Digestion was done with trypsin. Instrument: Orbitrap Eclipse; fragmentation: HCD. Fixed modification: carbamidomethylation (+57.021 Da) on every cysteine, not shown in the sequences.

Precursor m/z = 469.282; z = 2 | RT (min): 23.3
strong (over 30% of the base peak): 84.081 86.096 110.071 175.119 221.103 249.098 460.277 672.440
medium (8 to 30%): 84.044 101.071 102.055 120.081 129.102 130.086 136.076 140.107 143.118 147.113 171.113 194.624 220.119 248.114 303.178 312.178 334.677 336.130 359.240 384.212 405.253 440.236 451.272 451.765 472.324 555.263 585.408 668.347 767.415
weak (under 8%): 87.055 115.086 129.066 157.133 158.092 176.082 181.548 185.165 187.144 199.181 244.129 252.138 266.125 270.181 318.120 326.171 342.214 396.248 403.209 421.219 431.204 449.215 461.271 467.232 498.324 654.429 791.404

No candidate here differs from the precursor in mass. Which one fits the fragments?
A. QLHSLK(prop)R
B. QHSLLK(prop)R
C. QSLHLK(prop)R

Option B: QHSLLK(prop)R. Matched ions (b and y): 4 for A, 7 for B and 4 for C.

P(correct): 0.90
Fragment ions: {"immonium Q-NH3": 84.044, "immonium L/I": 86.096, "a1+": 101.071, "immonium H": 110.071, "y1-NH3+": 158.092, "y1+": 175.119, "b2-H2O+": 248.114, "b2-NH3+": 249.098, "b2+": 266.125, "b3-NH3+": 336.130, "y2-NH3+": 342.214, "y2+": 359.240, "y6-H2O++": 396.248, "y6++": 405.253, "b4-NH3+": 449.215, "parent-H2O++": 460.277, "y3+": 472.324, "y4+": 585.408, "y5-H2O+": 654.429, "y5+": 672.440}